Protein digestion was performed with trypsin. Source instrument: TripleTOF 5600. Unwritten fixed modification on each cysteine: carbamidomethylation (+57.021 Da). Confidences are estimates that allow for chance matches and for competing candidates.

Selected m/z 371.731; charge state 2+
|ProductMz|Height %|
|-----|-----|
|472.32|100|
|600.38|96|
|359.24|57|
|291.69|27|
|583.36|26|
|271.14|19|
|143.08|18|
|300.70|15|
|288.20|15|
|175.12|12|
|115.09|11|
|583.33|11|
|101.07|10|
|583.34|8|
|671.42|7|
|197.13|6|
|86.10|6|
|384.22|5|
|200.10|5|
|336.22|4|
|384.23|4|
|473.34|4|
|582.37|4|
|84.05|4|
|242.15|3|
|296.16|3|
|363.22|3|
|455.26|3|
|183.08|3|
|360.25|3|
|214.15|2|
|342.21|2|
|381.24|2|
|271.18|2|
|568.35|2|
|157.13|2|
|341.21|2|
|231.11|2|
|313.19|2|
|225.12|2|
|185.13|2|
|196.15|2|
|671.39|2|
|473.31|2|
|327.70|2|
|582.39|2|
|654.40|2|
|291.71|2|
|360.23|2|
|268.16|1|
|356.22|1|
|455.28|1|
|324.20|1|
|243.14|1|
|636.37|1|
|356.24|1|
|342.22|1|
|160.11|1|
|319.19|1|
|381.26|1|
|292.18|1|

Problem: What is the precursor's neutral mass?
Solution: From (m/z − 1.00728) × 2 we get 741.447 Da.

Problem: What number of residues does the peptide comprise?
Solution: Residue count: 7.

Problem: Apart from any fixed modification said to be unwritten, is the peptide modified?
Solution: The answer is no.

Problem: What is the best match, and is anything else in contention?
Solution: AAQLAIR, 0.99

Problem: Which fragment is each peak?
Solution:
175.12  y1
288.20  y2
359.24  y3
472.32  y4
600.38  y5
300.70  y5^2+
671.42  y6
336.22  y6^2+
143.08  b2
271.14  b3
384.22  b4
455.26  b5
568.35  b6
271.18  y2-NH3
342.21  y3-NH3
583.36  y5-NH3
292.18  y5-NH3^2+
654.40  y6-NH3
327.70  y6-NH3^2+
115.09  a2
243.14  a3
363.22  prec-NH3^2+
157.13  internal LA-CO
185.13  internal LA
200.10  internal AQ
242.15  internal QL
313.19  internal AQL
86.10  immonium L/I
101.07  immonium Q

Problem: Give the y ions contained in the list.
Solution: y1, y2, y3, y4, y5 and y6.

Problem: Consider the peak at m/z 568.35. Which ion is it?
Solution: That's b6 at m/z 568.35, in other words the first 6 residues (AAQLAI), charge 1+.

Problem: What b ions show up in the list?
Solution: b2, b3, b4, b5 and b6.